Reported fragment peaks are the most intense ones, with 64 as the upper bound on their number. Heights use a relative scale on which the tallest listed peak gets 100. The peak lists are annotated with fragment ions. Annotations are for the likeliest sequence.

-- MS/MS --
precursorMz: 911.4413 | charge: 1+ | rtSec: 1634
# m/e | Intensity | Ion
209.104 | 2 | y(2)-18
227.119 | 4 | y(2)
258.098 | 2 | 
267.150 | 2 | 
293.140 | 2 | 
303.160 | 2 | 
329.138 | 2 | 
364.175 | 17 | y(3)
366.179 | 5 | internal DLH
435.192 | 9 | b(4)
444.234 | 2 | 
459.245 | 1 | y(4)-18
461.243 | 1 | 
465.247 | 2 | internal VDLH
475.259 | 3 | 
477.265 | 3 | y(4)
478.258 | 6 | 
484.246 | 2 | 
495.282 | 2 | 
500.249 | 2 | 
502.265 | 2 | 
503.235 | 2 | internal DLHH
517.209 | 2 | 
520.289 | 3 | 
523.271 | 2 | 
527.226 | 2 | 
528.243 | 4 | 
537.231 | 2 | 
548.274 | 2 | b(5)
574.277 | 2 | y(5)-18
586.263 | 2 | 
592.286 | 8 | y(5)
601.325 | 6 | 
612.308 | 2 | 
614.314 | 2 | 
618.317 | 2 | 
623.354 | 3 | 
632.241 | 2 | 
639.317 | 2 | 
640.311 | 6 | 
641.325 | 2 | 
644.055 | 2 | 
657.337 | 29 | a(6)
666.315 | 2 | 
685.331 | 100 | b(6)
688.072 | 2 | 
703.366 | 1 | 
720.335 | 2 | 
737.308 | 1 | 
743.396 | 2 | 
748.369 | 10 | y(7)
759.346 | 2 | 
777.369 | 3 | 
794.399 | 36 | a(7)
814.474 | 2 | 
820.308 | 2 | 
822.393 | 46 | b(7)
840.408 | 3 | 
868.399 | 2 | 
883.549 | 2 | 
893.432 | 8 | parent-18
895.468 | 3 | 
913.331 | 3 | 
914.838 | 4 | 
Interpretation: YGVDLHHA, 0.99
PTMs: none
Molecular formula: C41H58N12O12
Precursor error: +4.7 ppm
Cleavages seen: 6 of 7
Residues whose order the peaks leave open: G2-V3

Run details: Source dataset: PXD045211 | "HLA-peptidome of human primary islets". organism=Homo sapiens. No enzymatic digestion preceded the measurement of these peptides. Data acquired on timsTOF SCP.